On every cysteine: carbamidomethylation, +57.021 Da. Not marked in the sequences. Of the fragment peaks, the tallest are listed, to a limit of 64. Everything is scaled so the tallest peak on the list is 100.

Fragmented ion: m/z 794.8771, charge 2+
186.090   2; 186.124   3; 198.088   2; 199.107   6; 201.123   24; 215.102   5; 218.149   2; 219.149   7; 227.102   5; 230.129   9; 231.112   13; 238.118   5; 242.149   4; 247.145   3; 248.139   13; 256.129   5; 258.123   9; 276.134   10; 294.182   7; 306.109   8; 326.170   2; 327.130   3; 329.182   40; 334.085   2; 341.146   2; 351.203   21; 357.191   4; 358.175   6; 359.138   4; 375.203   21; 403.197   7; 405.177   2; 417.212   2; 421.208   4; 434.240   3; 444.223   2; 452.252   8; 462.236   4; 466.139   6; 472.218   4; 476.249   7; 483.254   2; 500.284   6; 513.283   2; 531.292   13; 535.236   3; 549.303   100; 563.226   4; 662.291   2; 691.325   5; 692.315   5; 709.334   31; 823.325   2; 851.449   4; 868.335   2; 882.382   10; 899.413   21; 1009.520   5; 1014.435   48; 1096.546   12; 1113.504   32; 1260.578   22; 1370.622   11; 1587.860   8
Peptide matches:
1. SIQFVDW[+3.9949]CPTGFK (90%)
Mods: oxidation to kynurenine on W7
Theoretical neutral mass: 1587.7392 Da
Precursor mass error: +0.3 ppm
Explained intensity: 79%
Backbone bonds with an ion: 10 of 12
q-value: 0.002
Observed mass: 1587.740 Da
Order taken from the database: S1-I2, F12-K13
Peak identities:
y5 549.30
y8 1014.44
b3 329.18
y9 1113.50
y6 709.33
b2 201.12
y10 1260.58
y3 351.20
y7 899.41
internal QFV 375.20
y5-H2O 531.29
internal QF-CO 248.14
y11-H2O 1370.62
internal QF 276.13
y7-NH3 882.38
y4 452.25
internal DW[+3.9949] 306.11
internal PTGF 403.20
b4 476.25
internal FV-CO 219.15
y2 294.18
internal DW[+3.9949]C 466.14
internal PT 199.11
internal VD 215.10
internal PTG-H2O 238.12
internal PTG 256.13
y6-H2O 691.33
internal IQ 242.15
internal CPT 359.14
internal FV 247.15
y4-H2O 434.24
internal VDW[+3.9949] 405.18

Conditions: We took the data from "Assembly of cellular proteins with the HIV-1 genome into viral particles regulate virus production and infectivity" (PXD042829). In terms of species, the sample is from Homo sapiens. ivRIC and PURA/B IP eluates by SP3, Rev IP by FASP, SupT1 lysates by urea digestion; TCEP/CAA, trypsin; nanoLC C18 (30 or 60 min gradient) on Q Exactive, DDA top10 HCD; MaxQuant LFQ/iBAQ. The sample: strain: SupT1; material: Flag immunoprecipitate from cell lysate. Protein cleavage by trypsin. The mass spectrometer was Q Exactive. These are deconvoluted peaks, so an ion of higher charge, the precursor included, can appear at its 1+ m/z.